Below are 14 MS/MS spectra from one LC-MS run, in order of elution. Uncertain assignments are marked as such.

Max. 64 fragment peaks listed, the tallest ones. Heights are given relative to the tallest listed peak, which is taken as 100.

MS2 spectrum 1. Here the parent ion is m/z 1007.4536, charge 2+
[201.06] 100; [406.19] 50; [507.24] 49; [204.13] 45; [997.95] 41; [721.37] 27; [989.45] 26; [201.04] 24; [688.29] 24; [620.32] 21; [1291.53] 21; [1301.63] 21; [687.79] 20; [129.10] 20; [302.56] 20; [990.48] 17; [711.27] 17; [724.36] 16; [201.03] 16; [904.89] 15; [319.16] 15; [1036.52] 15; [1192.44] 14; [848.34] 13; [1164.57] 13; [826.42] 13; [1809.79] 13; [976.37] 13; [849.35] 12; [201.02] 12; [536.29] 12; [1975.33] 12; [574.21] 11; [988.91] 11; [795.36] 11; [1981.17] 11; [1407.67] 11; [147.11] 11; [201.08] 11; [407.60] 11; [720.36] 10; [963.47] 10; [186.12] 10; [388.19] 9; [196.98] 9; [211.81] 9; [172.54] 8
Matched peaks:
y(4): 406.19
y(5): 507.24
y(2): 204.13
precursor-NH3 2+: 997.95
y(7): 721.37
b(12)-NH3 2+: 688.29
y(6): 620.32
b(11): 1291.53
y(12): 1301.63
b(12)-H2O 2+: 687.79
y(1)-H2O: 129.10
b(6): 711.27
b(16) 2+: 904.89
y(3): 319.16
y(10): 1036.52
b(10): 1192.44
b(7): 848.34
y(11): 1164.57
b(8): 976.37
b(5): 574.21
b(14)-NH3 2+: 795.36
y(1): 147.11
y(2)-H2O: 186.12
y(4)-H2O: 388.19
Ranked matches:
1. NEDNTHHQSEVTLTSDGK selected as M+2: 0.99

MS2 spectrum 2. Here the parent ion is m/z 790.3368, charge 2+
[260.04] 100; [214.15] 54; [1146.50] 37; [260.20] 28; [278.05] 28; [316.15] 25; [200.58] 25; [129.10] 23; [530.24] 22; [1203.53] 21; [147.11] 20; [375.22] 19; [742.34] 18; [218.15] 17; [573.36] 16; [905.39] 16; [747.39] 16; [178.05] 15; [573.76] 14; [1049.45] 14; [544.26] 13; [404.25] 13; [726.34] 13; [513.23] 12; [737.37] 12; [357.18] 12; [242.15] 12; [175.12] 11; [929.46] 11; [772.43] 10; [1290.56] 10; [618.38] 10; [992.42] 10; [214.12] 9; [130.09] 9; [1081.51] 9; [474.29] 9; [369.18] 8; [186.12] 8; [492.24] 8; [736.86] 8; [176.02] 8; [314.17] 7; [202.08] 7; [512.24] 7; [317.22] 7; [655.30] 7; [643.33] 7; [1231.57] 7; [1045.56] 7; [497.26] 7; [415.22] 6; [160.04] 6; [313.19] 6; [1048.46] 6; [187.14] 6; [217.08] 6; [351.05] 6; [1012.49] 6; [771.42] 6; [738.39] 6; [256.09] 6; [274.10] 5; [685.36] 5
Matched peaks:
y(10): 1146.50
y(11): 1203.53
y(6): 742.34
y(7): 905.39
y(10) 2+: 573.76
y(9): 1049.45
y(1): 175.12
y(12): 1290.56
y(8): 992.42
y(4): 492.24
y(5): 655.30
Ranked matches:
1. SSNSGPGSYSYSTER selected as M+1: 0.98

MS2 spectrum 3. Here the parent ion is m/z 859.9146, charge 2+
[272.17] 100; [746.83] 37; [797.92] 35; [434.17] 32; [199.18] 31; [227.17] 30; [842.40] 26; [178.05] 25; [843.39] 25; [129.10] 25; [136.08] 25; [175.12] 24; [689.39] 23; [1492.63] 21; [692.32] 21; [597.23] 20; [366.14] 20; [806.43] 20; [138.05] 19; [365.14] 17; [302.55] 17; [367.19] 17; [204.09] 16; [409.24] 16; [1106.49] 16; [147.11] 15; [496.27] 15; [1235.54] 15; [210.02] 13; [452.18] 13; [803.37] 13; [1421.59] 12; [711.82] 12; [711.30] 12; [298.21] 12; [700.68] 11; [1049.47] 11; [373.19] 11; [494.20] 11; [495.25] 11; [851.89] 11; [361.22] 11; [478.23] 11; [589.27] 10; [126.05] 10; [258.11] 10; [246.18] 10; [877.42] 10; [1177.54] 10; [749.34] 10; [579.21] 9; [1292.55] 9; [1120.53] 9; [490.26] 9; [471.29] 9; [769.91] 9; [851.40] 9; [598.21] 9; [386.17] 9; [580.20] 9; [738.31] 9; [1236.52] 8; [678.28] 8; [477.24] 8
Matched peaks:
y(13) 2+: 746.83
a(2): 199.18
b(2): 227.17
b(8): 842.40
y(1): 175.12
y(13): 1492.63
b(4)-H2O: 409.24
y(9): 1106.49
y(14) 2+: 803.37
y(12): 1421.59
y(12) 2+: 711.30
b(3): 298.21
precursor-NH3 2+ M+1: 851.89
y(3): 361.22
y(10) 2+: 589.27
y(7): 877.42
y(10): 1177.54
y(6): 749.34
y(4): 490.26
precursor-NH3 2+: 851.40
y(13)-NH3 2+: 738.31
Ranked matches:
1. LLAEDADNKSD[Carbamidomethyl]EVSR: 0.45
2. LLAEDADNK[Carbamidomethyl]SDEVSR: 0.20
3. LLAEDAD[Carbamidomethyl]NKSDEVSR: 0.05

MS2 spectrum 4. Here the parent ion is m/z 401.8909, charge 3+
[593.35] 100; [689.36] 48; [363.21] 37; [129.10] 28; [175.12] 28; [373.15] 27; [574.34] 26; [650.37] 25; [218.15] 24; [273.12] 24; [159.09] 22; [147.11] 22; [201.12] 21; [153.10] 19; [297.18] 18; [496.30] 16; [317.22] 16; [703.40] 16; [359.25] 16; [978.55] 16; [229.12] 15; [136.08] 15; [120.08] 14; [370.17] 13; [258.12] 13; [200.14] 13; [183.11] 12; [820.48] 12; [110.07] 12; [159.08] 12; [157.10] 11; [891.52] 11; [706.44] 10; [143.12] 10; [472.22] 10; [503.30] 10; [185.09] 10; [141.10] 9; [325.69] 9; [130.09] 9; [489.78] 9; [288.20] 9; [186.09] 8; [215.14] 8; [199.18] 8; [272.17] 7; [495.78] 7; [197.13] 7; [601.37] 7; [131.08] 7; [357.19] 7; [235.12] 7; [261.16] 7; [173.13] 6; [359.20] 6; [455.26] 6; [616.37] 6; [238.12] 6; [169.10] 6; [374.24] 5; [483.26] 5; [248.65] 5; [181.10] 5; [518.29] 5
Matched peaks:
y(5): 593.35
y(1): 175.12
int SAN: 273.12
y(5) 2+: 297.18
y(4): 496.30
y(9): 978.55
int PSAN: 370.17
y(7): 820.48
immonium H: 110.07
y(8): 891.52
y(6): 706.44
y(9) 2+: 489.78
y(2): 288.20
int PSANL: 483.26
y(4) 2+: 248.65
Ranked matches:
1. [Carbamidomethyl]-APSANLPHALR: 0.60

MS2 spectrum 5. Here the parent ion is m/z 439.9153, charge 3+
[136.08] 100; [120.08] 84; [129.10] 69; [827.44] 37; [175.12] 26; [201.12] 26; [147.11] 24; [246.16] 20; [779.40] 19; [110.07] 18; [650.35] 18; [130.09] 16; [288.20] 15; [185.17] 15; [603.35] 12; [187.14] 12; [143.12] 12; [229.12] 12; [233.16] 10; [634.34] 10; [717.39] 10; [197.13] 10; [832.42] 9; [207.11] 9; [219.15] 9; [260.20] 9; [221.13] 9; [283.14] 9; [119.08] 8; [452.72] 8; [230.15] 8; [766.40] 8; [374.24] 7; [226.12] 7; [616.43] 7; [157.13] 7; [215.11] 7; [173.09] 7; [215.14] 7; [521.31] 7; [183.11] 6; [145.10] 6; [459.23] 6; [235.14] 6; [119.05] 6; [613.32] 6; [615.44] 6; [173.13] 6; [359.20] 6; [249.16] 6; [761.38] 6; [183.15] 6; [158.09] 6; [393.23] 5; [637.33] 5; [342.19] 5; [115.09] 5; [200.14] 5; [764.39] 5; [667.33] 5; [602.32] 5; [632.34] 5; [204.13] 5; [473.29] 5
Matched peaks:
immonium F: 120.08
y(7): 827.44
y(1): 175.12
y(2): 246.16
a(2): 233.16
y(1)-NH3: 158.09
y(5): 602.32
Ranked matches:
1. IFTKPQIQDAR selected as M+1: 0.55

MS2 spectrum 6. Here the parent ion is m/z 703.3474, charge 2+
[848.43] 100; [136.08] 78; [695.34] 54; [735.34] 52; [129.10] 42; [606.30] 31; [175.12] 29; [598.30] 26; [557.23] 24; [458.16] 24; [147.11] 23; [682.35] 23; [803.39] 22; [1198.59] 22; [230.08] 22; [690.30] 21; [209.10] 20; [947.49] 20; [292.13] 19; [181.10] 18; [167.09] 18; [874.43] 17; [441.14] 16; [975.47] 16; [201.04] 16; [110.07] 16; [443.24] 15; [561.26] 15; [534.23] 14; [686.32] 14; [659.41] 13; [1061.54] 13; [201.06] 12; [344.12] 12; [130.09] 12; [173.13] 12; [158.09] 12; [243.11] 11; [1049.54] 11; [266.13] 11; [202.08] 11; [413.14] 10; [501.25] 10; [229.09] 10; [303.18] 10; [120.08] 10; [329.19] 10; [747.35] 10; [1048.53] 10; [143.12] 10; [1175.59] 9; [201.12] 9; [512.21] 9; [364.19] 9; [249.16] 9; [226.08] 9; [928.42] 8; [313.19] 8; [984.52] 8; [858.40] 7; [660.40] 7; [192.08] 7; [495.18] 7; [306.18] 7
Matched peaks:
immonium Y: 136.08
y(1)-H2O: 129.10
y(5): 598.30
y(1): 147.11
y(1)-NH3: 130.09
a(2): 173.13
y(4): 501.25
b(2): 201.12
b(3): 364.19
y(8): 928.42
Ranked matches:
1. SLYIESNPPPC[Carbamidomethyl]K selected as M+1: 0.85

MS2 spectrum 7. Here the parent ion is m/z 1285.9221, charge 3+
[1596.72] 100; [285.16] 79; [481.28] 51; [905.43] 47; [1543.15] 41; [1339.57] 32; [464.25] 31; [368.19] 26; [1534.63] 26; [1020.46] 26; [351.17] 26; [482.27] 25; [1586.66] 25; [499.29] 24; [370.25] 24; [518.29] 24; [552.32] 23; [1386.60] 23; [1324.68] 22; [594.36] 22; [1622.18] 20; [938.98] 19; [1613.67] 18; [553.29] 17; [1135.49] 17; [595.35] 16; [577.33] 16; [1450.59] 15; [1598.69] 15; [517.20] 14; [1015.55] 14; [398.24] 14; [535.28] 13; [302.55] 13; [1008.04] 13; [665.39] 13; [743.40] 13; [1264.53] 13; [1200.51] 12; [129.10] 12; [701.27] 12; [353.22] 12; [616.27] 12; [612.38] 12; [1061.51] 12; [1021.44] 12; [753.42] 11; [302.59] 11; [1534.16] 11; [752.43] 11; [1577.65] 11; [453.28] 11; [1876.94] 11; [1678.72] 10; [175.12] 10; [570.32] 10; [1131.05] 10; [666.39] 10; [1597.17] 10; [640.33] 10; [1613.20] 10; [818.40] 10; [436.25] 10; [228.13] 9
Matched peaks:
b(3): 285.16
b(5)-H2O: 481.28
y(8): 905.43
y(29) 2+: 1543.15
y(12): 1339.57
y(29)-NH3 2+: 1534.63
y(9): 1020.46
y(30) 2+: 1586.66
b(5): 499.29
a(4): 370.25
y(4): 518.29
y(26) 2+: 1386.60
b(6)-H2O: 594.36
y(31) 2+: 1622.18
y(31)-NH3 2+: 1613.67
y(10): 1135.49
b(6)-NH3: 595.35
y(13)-NH3: 1450.59
b(4): 398.24
b(7)-H2O: 665.39
y(11)-H2O: 1264.53
y(1)-H2O: 129.10
b(6): 612.38
b(8)-NH3: 753.42
y(29)-H2O 2+: 1534.16
b(8)-H2O: 752.43
y(30)-H2O 2+: 1577.65
y(32) 2+: 1678.72
b(7)-NH3: 666.39
y(31)-H2O 2+: 1613.20
y(7): 818.40
int NL: 228.13
Ranked matches:
1. IGNLTIASPTDGSTGATETNTEQQQGFDDSGQDNEKK selected as M+1: 0.90

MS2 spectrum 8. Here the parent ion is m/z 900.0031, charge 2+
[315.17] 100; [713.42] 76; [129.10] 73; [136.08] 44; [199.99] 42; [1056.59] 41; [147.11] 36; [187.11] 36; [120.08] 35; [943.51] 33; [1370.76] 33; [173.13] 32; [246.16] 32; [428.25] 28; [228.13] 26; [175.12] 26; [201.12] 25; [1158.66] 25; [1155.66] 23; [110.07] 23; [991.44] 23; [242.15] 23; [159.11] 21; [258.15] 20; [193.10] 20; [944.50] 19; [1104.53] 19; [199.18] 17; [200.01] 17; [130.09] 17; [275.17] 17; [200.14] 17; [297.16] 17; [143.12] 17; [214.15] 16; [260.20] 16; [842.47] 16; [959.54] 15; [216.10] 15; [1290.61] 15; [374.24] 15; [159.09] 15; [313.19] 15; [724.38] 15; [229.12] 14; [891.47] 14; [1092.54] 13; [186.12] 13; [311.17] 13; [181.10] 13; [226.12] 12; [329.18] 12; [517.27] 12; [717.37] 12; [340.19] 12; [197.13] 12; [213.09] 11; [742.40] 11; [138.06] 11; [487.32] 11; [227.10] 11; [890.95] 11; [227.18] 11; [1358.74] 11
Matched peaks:
b(3): 315.17
y(6): 713.42
y(1)-H2O: 129.10
y(9): 1056.59
y(1): 147.11
b(2): 187.11
y(8): 943.51
y(12): 1370.76
b(4): 428.25
y(10): 1155.66
a(2): 159.11
y(2)-NH3: 258.15
y(1)-NH3: 130.09
y(2): 275.17
b(3)-H2O: 297.16
y(7): 842.47
y(3): 374.24
int QIS-H2O: 311.17
int QIS: 329.18
int PEL: 340.19
b(7): 742.40
y(4): 487.32
Ranked matches:
1. SVQISQVITEPELVQK selected as M+1: 0.99

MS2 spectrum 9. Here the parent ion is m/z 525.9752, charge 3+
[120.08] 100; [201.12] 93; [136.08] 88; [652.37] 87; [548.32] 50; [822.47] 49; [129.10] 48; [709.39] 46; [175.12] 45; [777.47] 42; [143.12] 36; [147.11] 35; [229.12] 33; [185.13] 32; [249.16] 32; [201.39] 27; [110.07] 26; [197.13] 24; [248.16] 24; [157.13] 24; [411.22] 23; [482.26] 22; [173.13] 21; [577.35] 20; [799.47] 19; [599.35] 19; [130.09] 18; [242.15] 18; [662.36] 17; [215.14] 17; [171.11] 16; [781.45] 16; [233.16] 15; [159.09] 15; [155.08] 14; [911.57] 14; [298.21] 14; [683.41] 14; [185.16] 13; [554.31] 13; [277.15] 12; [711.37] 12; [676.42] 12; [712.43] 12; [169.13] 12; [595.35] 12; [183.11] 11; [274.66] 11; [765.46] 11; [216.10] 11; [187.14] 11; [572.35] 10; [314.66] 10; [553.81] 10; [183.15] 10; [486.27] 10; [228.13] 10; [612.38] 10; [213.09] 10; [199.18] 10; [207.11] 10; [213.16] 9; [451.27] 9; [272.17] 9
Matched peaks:
immonium Y: 136.08
y(4): 548.32
y(1): 175.12
b(2)-H2O: 197.13
b(7): 799.47
b(5): 599.35
y(5): 662.36
b(2): 215.14
b(7)-H2O: 781.45
b(10)-NH3 2+ M+1: 554.31
b(6): 712.43
y(4) 2+: 274.66
a(2): 187.14
b(10)-NH3 2+: 553.81
b(4): 486.27
y(3): 451.27
Ranked matches:
1. TIRDIISLNPLYR selected as M+2: 0.99

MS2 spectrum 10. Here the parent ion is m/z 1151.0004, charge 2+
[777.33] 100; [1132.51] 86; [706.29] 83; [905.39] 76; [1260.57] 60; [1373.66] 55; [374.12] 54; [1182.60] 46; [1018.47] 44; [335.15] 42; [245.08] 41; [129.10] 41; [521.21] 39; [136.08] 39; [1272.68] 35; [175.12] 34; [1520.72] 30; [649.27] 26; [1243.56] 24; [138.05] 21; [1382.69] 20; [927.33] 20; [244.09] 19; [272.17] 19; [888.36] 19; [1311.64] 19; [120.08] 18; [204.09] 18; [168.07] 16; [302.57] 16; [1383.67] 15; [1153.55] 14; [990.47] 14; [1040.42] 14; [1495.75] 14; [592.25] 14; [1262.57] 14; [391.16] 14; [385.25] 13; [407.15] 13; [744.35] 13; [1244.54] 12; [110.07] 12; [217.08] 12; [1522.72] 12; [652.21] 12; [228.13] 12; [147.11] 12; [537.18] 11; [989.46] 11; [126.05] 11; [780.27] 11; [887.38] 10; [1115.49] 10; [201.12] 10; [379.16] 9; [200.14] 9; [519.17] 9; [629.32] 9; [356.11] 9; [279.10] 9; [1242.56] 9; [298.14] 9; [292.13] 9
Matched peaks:
y(8): 777.33
y(11): 1132.51
y(7): 706.29
y(9): 905.39
y(12): 1260.57
y(13): 1373.66
b(3): 374.12
y(10): 1018.47
y(2): 335.15
b(2): 245.08
y(4): 521.21
immonium Y: 136.08
y(1): 175.12
y(14): 1520.72
y(6): 649.27
y(12)-NH3: 1243.56
b(7): 927.33
int DQ: 244.09
y(9)-NH3: 888.36
immonium F: 120.08
b(8): 1040.42
y(5): 592.25
int DQF: 391.16
int YDQ: 407.15
a(2): 217.08
b(5): 652.21
int NL: 228.13
b(4): 537.18
b(6): 780.27
y(9)-H2O: 887.38
y(11)-NH3: 1115.49
int NL-CO: 200.14
b(4)-H2O: 519.17
b(3)-H2O: 356.11
int YD: 279.10
y(12)-H2O: 1242.56
Ranked matches:
1. DEEYDQFLQNLQAGGAGEC[Carbamidomethyl]R selected as M+1: 0.99

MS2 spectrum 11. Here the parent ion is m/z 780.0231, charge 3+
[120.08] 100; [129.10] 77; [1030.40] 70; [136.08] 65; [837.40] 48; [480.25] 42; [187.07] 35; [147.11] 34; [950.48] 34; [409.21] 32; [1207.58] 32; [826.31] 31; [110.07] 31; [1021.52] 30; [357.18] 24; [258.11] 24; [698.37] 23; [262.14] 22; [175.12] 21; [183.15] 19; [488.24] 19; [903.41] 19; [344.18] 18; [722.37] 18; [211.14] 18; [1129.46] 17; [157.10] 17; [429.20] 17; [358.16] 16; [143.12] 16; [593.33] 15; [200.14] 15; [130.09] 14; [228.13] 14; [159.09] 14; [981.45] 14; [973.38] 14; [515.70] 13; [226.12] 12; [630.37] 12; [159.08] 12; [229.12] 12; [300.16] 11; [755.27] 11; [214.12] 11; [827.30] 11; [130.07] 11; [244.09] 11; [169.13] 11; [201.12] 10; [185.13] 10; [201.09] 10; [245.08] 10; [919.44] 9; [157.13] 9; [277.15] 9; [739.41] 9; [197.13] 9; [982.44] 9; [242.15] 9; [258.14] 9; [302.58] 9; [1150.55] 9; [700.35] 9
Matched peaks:
immonium F: 120.08
y(1)-H2O: 129.10
b(9): 1030.40
y(7): 837.40
y(4): 480.25
int DA: 187.07
y(1): 147.11
y(8): 950.48
y(3): 409.21
y(11): 1207.58
b(7): 826.31
immonium H: 110.07
y(9): 1021.52
int VGEA: 357.18
int GEA: 258.11
y(2): 262.14
y(6): 722.37
b(10): 1129.46
int GV: 157.10
int EALD: 429.20
int LDE: 358.16
y(5): 593.33
y(1)-NH3: 130.09
b(8): 973.38
b(9) 2+: 515.70
int DA-CO: 159.08
int LD: 229.12
int ALD: 300.16
b(6): 755.27
int GVG: 214.12
int LD-CO: 201.12
int AL: 185.13
int EA: 201.09
int DE: 245.08
int AL-CO: 157.13
y(10): 1150.55
Ranked matches:
1. NC[Carbamidomethyl]LHDDAFGVGEALDEIAFDK selected as M+2: 0.99

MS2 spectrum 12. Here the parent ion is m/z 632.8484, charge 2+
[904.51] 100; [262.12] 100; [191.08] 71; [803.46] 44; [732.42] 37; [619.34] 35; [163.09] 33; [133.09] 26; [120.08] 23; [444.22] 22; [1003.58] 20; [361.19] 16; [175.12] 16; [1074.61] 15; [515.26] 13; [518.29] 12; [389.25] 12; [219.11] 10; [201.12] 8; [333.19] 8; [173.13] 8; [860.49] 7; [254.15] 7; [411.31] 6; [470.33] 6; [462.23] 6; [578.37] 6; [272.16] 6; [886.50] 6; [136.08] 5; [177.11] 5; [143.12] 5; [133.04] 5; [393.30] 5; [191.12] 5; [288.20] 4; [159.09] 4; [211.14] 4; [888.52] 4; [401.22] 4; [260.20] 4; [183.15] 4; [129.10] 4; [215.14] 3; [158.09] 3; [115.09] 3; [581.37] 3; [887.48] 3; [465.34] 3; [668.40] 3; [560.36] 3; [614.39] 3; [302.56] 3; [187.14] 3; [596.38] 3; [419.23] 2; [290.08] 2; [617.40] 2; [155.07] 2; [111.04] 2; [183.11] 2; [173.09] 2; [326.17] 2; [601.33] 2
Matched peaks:
y(8): 904.51
b(2): 262.12
b(1): 191.08
y(7): 803.46
y(6): 732.42
y(5): 619.34
a(1): 163.09
immonium F: 120.08
b(4)-H2O: 444.22
y(9): 1003.58
b(3): 361.19
y(1): 175.12
y(10): 1074.61
b(5)-H2O: 515.26
y(4): 518.29
y(3): 389.25
int VT: 201.12
a(3): 333.19
int VT-CO: 173.13
int AVT-H2O: 254.15
b(4): 462.23
int AVT: 272.16
y(8)-H2O: 886.50
y(2): 288.20
int LT: 215.14
y(1)-NH3: 158.09
y(8)-NH3: 887.48
int LT-CO: 187.14
int VT-H2O: 183.11
int TA: 173.09
y(5)-H2O: 601.33
Ranked matches:
1. [Carbamyl]-FAVTALTETLR: 0.90

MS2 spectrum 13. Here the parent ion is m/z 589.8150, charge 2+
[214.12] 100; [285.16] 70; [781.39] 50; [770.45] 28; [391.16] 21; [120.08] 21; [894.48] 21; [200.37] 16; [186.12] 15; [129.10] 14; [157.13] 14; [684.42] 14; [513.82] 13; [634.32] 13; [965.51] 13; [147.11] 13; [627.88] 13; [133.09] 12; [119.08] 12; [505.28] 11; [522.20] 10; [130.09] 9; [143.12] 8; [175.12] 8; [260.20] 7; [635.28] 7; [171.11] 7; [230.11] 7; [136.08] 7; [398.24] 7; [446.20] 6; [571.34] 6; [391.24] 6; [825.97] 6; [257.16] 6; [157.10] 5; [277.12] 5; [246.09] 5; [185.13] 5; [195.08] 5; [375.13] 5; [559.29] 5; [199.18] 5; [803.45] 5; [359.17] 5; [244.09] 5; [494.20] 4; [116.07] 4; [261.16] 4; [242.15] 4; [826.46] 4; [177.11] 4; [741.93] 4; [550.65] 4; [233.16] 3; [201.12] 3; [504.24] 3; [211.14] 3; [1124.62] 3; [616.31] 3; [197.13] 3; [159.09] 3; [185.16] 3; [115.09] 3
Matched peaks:
b(2): 214.12
b(3): 285.16
y(6): 781.39
int FEN: 391.16
immonium F: 120.08
y(7): 894.48
a(2): 186.12
y(1)-H2O: 129.10
int LA-CO: 157.13
y(5): 634.32
y(8): 965.51
y(1): 147.11
y(4): 505.28
int FENM: 522.20
y(1)-NH3: 130.09
y(2): 260.20
b(4): 398.24
y(3): 391.24
a(3): 257.16
int FE: 277.12
int NM: 246.09
int LA: 185.13
int NMI: 359.17
int EN: 244.09
int IF: 261.16
int IF-CO: 233.16
int IFEN: 504.24
y(5)-H2O: 616.31
Ranked matches:
1. [Carbamyl]-GLAIFENMIK: 0.85

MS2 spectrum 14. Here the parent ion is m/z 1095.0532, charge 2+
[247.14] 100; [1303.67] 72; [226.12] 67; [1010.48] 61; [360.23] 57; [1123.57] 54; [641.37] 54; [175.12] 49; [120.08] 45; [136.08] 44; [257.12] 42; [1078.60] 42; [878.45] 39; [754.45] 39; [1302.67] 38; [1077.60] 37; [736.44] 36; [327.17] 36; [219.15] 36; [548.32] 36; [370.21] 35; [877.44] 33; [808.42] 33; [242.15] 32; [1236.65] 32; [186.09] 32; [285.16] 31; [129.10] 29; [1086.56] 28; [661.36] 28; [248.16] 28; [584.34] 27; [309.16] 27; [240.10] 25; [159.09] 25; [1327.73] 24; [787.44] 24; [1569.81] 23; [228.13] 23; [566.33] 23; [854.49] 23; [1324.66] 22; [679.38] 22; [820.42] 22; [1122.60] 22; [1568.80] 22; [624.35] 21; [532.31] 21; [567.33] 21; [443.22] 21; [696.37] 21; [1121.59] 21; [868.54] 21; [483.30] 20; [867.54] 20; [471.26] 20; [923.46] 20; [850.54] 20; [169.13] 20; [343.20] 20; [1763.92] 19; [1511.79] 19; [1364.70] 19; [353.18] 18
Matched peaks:
b(2): 247.14
y(9): 1010.48
b(3): 360.23
y(10): 1123.57
immonium F: 120.08
a(2): 219.15
y(7): 808.42
y(11): 1236.65
int NAV: 285.16
y(1)-H2O: 129.10
y(6): 661.36
y(2): 248.16
y(14) M+1: 1569.81
y(14): 1568.80
y(5): 532.31
y(8): 923.46
y(13): 1511.79
y(12): 1364.70
Ranked matches:
1. VFLMEGFQLLSDFENAVTK selected as M+1: 0.99

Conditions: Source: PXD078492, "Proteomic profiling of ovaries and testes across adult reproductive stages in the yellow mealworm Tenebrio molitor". Species: Tenebrio molitor. The study profiles the proteomes of adult yellow mealworm gonads to follow reproductive ageing. Ovaries and testes were taken from one eclosion cohort at 1, 20 and 50 days after eclosion: newly emerged adults, peak oviposition and post-peak. Conditions of this sample: material: ovary; time: 1 days post-eclosion. Proteolytic enzyme: trypsin. Spectra were acquired by HCD fragmentation; the instrument was Q Exactive HF.